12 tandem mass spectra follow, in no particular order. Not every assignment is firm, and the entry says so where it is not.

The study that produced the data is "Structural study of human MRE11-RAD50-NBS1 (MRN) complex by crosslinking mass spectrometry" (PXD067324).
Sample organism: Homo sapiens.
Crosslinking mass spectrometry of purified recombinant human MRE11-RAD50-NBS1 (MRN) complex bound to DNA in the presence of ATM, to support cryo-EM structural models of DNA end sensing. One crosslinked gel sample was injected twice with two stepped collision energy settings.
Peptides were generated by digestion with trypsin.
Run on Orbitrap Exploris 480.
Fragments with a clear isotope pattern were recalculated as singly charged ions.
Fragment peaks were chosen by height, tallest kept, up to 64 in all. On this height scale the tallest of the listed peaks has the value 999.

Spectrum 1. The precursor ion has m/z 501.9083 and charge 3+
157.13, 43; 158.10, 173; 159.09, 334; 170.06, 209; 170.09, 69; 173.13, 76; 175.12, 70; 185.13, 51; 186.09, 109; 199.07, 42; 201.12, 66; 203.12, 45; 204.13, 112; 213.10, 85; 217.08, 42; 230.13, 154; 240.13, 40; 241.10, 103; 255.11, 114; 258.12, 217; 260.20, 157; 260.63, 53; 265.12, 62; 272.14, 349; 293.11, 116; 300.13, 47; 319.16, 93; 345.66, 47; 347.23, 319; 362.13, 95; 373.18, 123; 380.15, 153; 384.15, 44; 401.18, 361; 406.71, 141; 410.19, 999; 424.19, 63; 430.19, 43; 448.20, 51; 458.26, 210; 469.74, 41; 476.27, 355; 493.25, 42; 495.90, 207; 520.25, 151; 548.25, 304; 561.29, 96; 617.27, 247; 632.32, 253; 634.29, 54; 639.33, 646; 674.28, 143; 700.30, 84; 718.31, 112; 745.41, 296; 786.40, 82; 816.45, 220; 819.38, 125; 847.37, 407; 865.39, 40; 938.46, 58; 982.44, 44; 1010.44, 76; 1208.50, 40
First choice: DREFS[Dehydrated]TFYESLK (60%) or DREFST[Dehydrated]FYESLK (25%)
Positional isomers that this scan does not fully resolve.
Ion assignments (best match): int. SL-CO 173.13 | int. ES-H2O 199.07 | int. SL 201.12 | int. ES 217.08 | y4-NH3^2 230.13 | b2-NH3 255.11 | y2 260.20 | int. YE-CO 265.12 | b2 272.14 | int. YE 293.11 | b5-H2O^2 300.13 | y3 347.23 | int. YES-H2O 362.13 | a3 373.18 | int. YES 380.15 | b3-NH3 384.15 | b3 401.18 | b7-H2O^2 424.19 | y4-H2O 458.26 | y8-H2O^2 469.74 | y4 476.27 | precursor-H2O^3 495.90 | a4 520.25 | b4 548.25 | b5 617.27 | y5 639.33 | b6-H2O 700.30 | b6 718.31 | y6 786.40 | b7-H2O 847.37 | b7 865.39 | y8-H2O 938.46 | b8-H2O 1010.44

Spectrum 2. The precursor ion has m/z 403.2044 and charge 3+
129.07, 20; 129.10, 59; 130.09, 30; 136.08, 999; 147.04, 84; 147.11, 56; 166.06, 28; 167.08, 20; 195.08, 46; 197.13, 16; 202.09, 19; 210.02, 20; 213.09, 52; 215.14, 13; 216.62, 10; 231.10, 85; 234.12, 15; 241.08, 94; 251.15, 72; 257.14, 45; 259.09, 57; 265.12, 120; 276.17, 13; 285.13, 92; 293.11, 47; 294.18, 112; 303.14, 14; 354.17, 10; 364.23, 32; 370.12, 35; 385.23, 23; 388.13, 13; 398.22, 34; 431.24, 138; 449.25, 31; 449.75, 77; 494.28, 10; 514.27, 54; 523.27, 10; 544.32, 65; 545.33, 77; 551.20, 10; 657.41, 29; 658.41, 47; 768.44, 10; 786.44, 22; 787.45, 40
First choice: YEEEIIHFK (99%)
Ion assignments: y1-H2O 129.10 | y1-NH3 130.09 | imm Y 136.08 | y1 147.11 | int. EE-CO 231.10 | int. EE-H2O 241.08 | int. IH 251.15 | int. HF-CO 257.14 | int. EE 259.09 | a2 265.12 | y2-H2O 276.17 | int. HF 285.13 | b2 293.11 | y2 294.18 | int. IIH 364.23 | int. EEE-H2O 370.12 | int. EEE 388.13 | int. IHF 398.22 | y3 431.24 | y7-H2O^2 449.25 | y4 544.32 | b4 551.20 | y5 657.41 | y6-H2O 768.44 | y6 786.44

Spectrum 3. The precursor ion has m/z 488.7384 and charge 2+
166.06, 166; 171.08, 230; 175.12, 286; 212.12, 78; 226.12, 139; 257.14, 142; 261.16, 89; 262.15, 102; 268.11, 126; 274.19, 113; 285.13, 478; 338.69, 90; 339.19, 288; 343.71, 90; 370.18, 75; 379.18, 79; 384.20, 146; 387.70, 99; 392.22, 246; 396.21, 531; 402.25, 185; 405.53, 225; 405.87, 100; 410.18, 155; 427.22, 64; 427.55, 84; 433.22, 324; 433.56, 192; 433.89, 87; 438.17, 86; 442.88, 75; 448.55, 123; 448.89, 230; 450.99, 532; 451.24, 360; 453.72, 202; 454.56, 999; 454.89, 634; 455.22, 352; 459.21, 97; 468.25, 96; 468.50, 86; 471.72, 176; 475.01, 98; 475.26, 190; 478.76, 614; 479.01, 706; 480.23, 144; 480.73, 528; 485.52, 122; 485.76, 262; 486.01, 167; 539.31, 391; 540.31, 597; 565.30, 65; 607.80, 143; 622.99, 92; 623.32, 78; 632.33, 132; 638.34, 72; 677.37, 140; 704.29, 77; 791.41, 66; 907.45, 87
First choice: ADNHHQVR (80%)
Ion assignments: y1 175.12 | y2 274.19 | y5^2 338.69 | y3 402.25 | a4 410.18 | b4 438.17 | y4 539.31

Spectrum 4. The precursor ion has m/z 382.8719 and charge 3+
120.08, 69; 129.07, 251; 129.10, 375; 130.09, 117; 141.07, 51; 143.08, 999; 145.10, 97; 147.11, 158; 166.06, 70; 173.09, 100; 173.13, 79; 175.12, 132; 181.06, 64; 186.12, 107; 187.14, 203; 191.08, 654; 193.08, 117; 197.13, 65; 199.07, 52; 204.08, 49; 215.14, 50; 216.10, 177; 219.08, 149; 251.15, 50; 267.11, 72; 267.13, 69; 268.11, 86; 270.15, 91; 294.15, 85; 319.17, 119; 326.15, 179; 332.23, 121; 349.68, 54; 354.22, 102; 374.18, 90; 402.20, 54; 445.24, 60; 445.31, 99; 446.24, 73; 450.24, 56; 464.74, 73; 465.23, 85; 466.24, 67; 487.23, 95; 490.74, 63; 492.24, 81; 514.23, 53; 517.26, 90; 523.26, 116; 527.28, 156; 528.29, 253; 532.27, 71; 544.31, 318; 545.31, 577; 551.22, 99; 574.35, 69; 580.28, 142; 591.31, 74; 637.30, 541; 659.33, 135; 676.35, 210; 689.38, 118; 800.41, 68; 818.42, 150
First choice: ISQEN[Deamidated]EIGKK (90%)
Ion assignments: y1-H2O 129.10 | y1-NH3 130.09 | y1 147.11 | a2 173.13 | y3 332.23 | y4 445.31 | y8-H2O^2 464.74 | y8-NH3^2 465.23 | b9-NH3^2 492.24 | y9^2 517.26 | y5 574.35 | y6 689.38 | y7-H2O 800.41 | y7 818.42

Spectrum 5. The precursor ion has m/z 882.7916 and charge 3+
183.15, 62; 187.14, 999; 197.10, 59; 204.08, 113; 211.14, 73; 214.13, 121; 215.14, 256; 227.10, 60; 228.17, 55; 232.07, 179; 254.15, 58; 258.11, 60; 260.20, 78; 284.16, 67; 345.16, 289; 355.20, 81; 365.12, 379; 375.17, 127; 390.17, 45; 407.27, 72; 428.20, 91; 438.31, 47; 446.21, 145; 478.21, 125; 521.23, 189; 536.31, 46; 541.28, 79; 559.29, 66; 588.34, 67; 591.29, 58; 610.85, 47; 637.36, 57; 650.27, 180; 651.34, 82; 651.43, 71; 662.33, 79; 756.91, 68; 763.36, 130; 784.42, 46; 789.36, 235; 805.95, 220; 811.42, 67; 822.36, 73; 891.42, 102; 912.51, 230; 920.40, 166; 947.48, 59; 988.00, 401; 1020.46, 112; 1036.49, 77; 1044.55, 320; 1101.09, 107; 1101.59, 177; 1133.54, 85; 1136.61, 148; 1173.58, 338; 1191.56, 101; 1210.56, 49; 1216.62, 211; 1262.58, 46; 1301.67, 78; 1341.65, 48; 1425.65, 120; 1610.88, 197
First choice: TIC[Carbamidomethyl]ALIC[Trioxidation]GRPIVKPEYFTEFLK (90%)
Ion assignments: int. PI-CO 183.15 | a2 187.14 | int. C[Carbamidomethyl]A-CO 204.08 | int. PI 211.14 | int. GR 214.13 | b2 215.14 | int. PE 227.10 | int. VK 228.17 | int. C[Carbamidomethyl]A 232.07 | y2 260.20 | int. IC[Carbamidomethyl]A 345.16 | int. KPE 355.20 | int. C[Trioxidation]GR 365.12 | b3 375.17 | int. PEY 390.17 | y3 407.27 | b4-H2O 428.20 | int. PIVK 438.31 | b4 446.21 | int. IC[Trioxidation]GR 478.21 | y4 536.31 | b5-H2O 541.28 | b5 559.29 | y5 637.36 | y10^2 651.34 | y6 784.42 | y13^2 805.95 | y20^3 811.42 | y15^2 912.51 | y7 947.48 | y16^2 988.00 | b9 1036.49 | y17^2 1044.55 | y18^2 1101.09 | y18^2 M+1 1101.59 | b10 1133.54 | y19^2 1136.61 | y9 1173.58 | y20^2 1216.62 | y10 1301.67 | y13 1610.88

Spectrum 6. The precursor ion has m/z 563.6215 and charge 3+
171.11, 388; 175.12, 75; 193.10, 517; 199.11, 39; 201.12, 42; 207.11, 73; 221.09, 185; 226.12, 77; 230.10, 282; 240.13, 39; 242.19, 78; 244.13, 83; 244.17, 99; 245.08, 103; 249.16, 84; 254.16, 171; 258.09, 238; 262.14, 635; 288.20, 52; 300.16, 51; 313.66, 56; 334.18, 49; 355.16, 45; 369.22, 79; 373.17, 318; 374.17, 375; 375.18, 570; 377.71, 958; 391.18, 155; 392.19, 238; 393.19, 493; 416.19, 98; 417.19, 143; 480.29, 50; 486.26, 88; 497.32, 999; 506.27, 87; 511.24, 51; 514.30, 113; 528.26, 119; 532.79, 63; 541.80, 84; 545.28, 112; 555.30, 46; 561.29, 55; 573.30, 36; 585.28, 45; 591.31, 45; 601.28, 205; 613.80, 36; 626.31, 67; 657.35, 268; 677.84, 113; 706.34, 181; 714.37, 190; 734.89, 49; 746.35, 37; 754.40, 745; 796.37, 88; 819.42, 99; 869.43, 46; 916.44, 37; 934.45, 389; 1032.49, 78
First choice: GYIKEDLDPC[Carbamidomethyl]PRPK isolated at M+1 (99%)
Ion assignments: a2 193.10 | b2 221.09 | int. PC[Carbamidomethyl]-CO 230.10 | int. IK 242.19 | y2 244.17 | int. ED 245.08 | y4^2 249.16 | int. PR 254.16 | int. PC[Carbamidomethyl] 258.09 | b3 334.18 | int. KED-H2O 355.16 | int. KED 373.17 | y6^2 377.71 | y4-NH3 480.29 | int. IKED 486.26 | y4 497.32 | int. PC[Carbamidomethyl]PR 511.24 | b5-H2O 573.30 | b5 591.31 | y10^2 613.80 | y5 657.35 | y11^2 677.84 | b6 706.34 | y6 754.40 | b7 819.42 | y7 869.43 | b8-H2O 916.44 | b8 934.45

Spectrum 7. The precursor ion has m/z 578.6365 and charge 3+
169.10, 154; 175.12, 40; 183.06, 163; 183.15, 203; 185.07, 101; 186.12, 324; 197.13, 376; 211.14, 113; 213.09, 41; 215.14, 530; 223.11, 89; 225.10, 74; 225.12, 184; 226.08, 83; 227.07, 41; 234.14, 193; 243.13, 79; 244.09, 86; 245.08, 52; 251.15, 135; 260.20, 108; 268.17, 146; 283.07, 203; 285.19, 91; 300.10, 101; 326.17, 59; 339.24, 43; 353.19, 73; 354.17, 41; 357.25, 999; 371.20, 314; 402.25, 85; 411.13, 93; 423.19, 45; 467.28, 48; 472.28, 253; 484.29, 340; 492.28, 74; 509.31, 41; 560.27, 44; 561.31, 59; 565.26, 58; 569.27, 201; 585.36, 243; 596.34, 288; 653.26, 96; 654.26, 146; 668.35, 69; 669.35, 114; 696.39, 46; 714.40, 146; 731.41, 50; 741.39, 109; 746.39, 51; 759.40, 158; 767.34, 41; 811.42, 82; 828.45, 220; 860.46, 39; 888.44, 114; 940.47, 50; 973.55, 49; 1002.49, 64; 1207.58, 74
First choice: EIVK[Carbamidomethyl]SYENELDPLK (70%)
Ion assignments: int. PL-CO 183.15 | int. PL 211.14 | int. DP 213.09 | a2 215.14 | b2-H2O 225.12 | int. EN-H2O 226.08 | b2 243.13 | int. EN 244.09 | y2 260.20 | int. VK[Carbamidomethyl] 285.19 | int. LDP 326.17 | y3-H2O 339.24 | y3 357.25 | y4 472.28 | b4-H2O 509.31 | int. K[Carbamidomethyl]SYE 565.26 | y5 585.36 | b5-H2O 596.34 | y6-H2O 696.39 | y6 714.40 | y12^2 746.39 | b6-H2O 759.40 | y7-NH3 811.42 | y7 828.45 | b7-H2O 888.44 | y8-NH3 940.47 | b8-H2O 1002.49 | y10 1207.58

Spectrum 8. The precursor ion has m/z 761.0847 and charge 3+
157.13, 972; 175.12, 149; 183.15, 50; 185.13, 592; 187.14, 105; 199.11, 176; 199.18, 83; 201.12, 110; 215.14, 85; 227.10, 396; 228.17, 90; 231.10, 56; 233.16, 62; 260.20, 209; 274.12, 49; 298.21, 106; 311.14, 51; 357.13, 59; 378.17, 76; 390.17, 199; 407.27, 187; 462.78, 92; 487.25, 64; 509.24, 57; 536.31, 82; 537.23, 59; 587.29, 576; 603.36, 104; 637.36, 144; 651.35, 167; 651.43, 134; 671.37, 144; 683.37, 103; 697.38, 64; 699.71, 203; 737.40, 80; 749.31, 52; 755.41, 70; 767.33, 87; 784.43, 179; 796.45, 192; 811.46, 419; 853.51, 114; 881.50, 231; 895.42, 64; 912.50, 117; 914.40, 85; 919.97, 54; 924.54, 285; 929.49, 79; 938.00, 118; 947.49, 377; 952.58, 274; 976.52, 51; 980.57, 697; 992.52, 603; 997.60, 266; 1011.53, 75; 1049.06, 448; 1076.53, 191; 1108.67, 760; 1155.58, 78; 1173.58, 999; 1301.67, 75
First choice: ALIC[Carbamidomethyl]GRPIVKPEYFTEFLK (99%)
Ion assignments: a2 157.13 | b2 185.13 | int. PE-CO 199.11 | int. PE 227.10 | int. VK 228.17 | int. TE 231.10 | y2 260.20 | int. IC[Carbamidomethyl] 274.12 | b3 298.21 | int. YF 311.14 | int. FTE 378.17 | int. PEY 390.17 | y3 407.27 | int. IC[Carbamidomethyl]GR 487.25 | y4 536.31 | int. PEYF 537.23 | y9^2 587.29 | b11^2 603.36 | y5 637.36 | y10^2 651.35 | b6 671.37 | y17^3 699.71 | y18^3 737.40 | precursor-NH3^3 755.41 | int. PEYFTE 767.33 | y6 784.43 | a8 853.51 | b8 881.50 | y15^2 912.50 | b16^2 938.00 | y7 947.49 | a9 952.58 | b9 980.57 | y16^2 992.52 | b17^2 1011.53 | y17^2 1049.06 | y8 1076.53 | b10 1108.67 | y9-H2O 1155.58 | y9 1173.58 | y10 1301.67

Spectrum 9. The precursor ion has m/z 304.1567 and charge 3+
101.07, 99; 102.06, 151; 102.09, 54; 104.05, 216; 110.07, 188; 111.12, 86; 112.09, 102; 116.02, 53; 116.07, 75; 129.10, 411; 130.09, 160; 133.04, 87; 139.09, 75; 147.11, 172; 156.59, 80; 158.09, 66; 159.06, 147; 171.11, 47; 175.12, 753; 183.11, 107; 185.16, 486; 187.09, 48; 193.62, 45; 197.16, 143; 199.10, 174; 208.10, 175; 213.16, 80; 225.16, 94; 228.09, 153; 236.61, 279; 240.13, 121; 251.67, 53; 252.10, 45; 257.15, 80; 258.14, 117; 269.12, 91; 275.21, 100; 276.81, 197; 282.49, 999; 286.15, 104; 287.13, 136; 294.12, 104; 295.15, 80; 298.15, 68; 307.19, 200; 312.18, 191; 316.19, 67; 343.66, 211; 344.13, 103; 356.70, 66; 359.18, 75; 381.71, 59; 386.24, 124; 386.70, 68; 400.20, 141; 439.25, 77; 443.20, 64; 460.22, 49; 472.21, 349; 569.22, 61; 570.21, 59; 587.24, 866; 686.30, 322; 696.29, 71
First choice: M[Oxidation]MEVQKK isolated at M+1 (80%) or MM[Oxidation]EVQKK isolated at M+1 (5%)
Positional isomers that this scan does not fully resolve.
Ion assignments (best match): imm Q 101.07 | imm E 102.06 | imm M 104.05 | y1-H2O 129.10 | y1-NH3 130.09 | y1 147.11 | y3-NH3^2 193.62 | y4^2 251.67 | y2 275.21 | precursor-CH4SO^3 282.49 | precursor-NH3^3 298.15 | y5-H2O^2 307.19 | y5^2 316.19 | b3-CH4SO 344.13 | y6^2 381.71 | y3-NH3 386.24 | b4-CH4SO 443.20

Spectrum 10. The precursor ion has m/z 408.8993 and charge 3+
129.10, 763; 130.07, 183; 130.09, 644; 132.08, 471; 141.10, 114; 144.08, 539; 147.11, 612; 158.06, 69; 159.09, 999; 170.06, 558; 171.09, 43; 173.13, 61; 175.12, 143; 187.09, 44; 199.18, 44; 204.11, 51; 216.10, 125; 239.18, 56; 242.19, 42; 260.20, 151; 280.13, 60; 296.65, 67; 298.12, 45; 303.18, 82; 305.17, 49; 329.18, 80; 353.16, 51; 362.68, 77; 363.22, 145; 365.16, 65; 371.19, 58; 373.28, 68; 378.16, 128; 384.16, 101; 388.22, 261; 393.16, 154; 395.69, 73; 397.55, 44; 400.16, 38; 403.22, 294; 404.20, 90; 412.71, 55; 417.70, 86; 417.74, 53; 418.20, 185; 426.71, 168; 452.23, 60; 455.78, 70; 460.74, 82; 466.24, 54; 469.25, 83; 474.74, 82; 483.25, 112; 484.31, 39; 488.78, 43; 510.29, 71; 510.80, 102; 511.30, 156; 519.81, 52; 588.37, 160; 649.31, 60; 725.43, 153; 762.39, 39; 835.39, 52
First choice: WQK[Carbamidomethyl]HSQLLK (90%)
Ion assignments: y1-H2O 129.10 | y1-NH3 130.09 | y1 147.11 | imm W 159.09 | int. SQ 216.10 | y2-H2O 242.19 | y2 260.20 | b2-NH3 298.12 | int. SQL 329.18 | int. HSQ 353.16 | b5^2 362.68 | y6^2 363.22 | y3 373.28 | precursor-NH3^3 403.22 | b6-H2O^2 417.70 | b6-NH3^2 418.20 | b6^2 426.71 | y7^2 455.78 | int. HSQL 466.24 | b7-NH3^2 474.74 | b7^2 483.25 | y4-NH3 484.31 | y8-H2O^2 510.80 | y8-NH3^2 511.30 | y8^2 519.81 | y5 588.37 | y6 725.43 | b6-NH3 835.39

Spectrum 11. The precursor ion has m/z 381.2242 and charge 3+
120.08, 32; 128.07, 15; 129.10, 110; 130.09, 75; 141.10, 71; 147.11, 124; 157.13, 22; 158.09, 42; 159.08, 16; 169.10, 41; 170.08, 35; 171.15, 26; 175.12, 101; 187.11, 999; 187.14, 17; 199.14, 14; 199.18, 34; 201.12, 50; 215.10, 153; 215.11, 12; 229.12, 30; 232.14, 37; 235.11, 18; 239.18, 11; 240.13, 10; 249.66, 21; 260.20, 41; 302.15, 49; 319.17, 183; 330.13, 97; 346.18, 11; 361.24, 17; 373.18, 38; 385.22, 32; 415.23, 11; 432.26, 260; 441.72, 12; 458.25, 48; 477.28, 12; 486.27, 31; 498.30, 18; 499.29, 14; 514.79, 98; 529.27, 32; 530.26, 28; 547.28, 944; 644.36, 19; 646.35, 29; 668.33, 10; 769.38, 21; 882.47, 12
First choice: LIRDPE[Carbamidomethyl]TIK (40%)
Ion assignments: y1-H2O 129.10 | y1-NH3 130.09 | y1 147.11 | a2 199.18 | b4^2 249.66 | y2 260.20 | y3 361.24 | y7^2 458.25 | b4 498.30 | y8^2 514.79 | y5 644.36 | b7 882.47

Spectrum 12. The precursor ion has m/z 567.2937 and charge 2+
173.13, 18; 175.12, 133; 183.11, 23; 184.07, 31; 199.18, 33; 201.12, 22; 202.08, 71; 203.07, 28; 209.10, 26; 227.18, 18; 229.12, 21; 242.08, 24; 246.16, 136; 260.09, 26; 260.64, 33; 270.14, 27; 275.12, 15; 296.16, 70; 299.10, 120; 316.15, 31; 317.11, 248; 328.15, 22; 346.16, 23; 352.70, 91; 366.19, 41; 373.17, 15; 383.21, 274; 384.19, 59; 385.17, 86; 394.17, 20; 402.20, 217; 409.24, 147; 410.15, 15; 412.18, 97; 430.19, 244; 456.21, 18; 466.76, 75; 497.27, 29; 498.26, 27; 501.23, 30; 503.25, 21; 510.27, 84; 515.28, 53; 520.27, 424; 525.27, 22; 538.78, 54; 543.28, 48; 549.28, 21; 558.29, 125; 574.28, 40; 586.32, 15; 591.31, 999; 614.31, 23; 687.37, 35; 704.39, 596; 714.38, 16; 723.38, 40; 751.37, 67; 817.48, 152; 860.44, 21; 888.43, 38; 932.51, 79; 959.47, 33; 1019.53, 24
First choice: GGSDLIAHHAR (99%)
Ion assignments: y1 175.12 | b3-H2O 184.07 | int. LI-CO 199.18 | int. DL-CO 201.12 | b3 202.08 | int. SD 203.07 | int. AH 209.10 | int. LI 227.18 | int. DL 229.12 | int. GSD-H2O 242.08 | y2 246.16 | int. GSD 260.09 | int. HH 275.12 | y5^2 296.16 | b4-H2O 299.10 | int. SDL 316.15 | b4 317.11 | int. AHH 346.16 | y6^2 352.70 | y3-NH3 366.19 | int. GSDL 373.17 | y3 383.21 | a5 402.20 | y7^2 409.24 | b5-H2O 412.18 | b5 430.19 | y8^2 466.76 | y4-NH3 503.25 | y9^2 510.27 | a6 515.28 | y4 520.27 | b6-H2O 525.27 | y10^2 538.78 | b6 543.28 | precursor-H2O^2 558.29 | y5-NH3 574.28 | a7 586.32 | y5 591.31 | b7 614.31 | y6-NH3 687.37 | y6 704.39 | a8 723.38 | b8 751.37 | y7 817.48 | a9 860.44 | b9 888.43 | y8 932.51 | b10 959.47 | y9 1019.53